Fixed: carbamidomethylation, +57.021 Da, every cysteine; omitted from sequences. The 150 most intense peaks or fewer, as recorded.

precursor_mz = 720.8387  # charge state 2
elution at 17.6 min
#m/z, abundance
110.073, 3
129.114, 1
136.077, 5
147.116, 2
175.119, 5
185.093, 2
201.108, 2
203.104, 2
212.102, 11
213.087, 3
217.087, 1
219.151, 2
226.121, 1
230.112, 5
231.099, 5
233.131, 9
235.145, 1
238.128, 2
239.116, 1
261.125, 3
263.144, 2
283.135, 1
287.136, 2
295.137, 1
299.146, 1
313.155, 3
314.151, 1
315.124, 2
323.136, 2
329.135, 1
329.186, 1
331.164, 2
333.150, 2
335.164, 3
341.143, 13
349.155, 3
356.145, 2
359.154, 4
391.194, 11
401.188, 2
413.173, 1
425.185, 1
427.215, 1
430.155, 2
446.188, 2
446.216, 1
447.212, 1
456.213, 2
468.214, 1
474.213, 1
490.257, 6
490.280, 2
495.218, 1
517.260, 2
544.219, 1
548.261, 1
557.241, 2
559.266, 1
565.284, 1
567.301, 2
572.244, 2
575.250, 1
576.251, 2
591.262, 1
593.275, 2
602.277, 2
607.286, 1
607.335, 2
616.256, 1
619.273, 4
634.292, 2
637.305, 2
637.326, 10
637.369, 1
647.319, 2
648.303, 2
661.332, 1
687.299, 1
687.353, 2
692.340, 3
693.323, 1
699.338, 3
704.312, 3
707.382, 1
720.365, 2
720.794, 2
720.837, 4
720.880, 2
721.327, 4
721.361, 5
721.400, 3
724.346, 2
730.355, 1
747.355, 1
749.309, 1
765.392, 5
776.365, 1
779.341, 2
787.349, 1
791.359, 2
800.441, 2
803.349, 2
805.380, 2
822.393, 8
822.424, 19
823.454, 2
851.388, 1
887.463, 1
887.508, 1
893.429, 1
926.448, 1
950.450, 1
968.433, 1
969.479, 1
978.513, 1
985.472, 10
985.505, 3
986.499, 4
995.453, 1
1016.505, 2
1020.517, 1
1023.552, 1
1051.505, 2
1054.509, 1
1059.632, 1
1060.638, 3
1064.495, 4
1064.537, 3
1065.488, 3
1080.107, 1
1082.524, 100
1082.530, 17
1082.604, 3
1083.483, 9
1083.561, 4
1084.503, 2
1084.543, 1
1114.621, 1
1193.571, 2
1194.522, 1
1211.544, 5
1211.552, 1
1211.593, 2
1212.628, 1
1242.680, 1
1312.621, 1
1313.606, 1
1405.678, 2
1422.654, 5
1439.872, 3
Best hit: GATEPYGQFVSER (firm, 99%)
Modified residues: none
Chemical formula: C63H93N17O22
Theoretical neutral mass: 1439.6681 Da
Error: -3.6 ppm
Explained intensity: 51%
Backbone bonds with an ion: 11 of 12
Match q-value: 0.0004
Precursor neutral mass: 1439.663 Da
Peak annotations: 129.114 imm(R); 136.077 imm(Y); 175.119 y1; 203.104 internal TE-CO; 212.102 b3-H2O; 213.087 internal TE-H2O; 230.112 b3; 231.099 internal TE; 233.131 internal PY-CO; 261.125 internal PY; 287.136 y2-NH3; 341.143 b4-H2O; 359.154 b4; 391.194 y3; 456.213 b5; 490.257 y4; 593.275 internal PYGQF; 619.273 b6; 637.326 y5; 648.303 y11-NH3++; 692.340 y12++; 720.837 precursor++; 765.392 y6; 805.380 y7-NH3; 822.424 y7; 968.433 y8-NH3; 985.472 y8; 1064.495 y9-H2O; 1082.524 y9; 1193.571 y10-H2O; 1194.522 y10-NH3; 1211.593 y10; 1312.621 y11

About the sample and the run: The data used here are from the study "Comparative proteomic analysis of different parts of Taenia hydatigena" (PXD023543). The sample was sourced from Taenia hydatigena. Cyst parts ground in liquid nitrogen with protease inhibitors, centrifuged, filtered; SDS-PAGE, gel bands in-gel digested; nanoLC-MS/MS on LTQ Orbitrap Velos, DDA top 8, HCD; Mascot search against Taenia solium database, iBAQ label-free quantification. Peptides were produced with trypsin as the protease.